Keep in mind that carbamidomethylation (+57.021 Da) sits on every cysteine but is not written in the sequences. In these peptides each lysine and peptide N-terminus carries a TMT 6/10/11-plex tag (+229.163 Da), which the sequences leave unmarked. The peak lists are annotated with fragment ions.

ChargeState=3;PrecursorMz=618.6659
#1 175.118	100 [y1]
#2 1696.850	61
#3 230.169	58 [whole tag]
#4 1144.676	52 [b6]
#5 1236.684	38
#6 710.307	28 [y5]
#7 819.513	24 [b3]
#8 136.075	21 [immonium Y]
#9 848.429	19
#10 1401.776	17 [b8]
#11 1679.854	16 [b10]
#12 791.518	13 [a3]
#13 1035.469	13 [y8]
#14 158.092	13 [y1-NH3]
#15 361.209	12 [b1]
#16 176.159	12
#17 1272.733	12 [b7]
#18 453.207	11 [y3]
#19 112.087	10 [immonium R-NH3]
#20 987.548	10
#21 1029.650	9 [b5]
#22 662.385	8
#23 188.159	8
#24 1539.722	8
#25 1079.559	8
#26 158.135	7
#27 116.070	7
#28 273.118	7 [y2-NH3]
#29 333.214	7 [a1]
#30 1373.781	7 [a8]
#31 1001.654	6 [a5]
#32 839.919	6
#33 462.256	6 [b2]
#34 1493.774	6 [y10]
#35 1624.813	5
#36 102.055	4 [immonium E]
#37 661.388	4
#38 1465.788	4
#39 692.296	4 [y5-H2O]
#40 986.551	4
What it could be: {"MTKPLDQEYDR": "secure, 99%"}
Mods: only the fixed ones
Monoisotopic mass: 1852.9759 Da
Explained intensity: 68%
Bonds covered: 8 of 10
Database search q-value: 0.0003
Protein's organism: Nematostella vectensis
Order not shown by the fragments: P4-L5, Y9-D10

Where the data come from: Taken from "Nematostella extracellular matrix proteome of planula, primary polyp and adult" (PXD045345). The sample derives from Nematostella vectensis. Peptides were generated by digestion with trypsin. Mass spectrometer used: Q Exactive.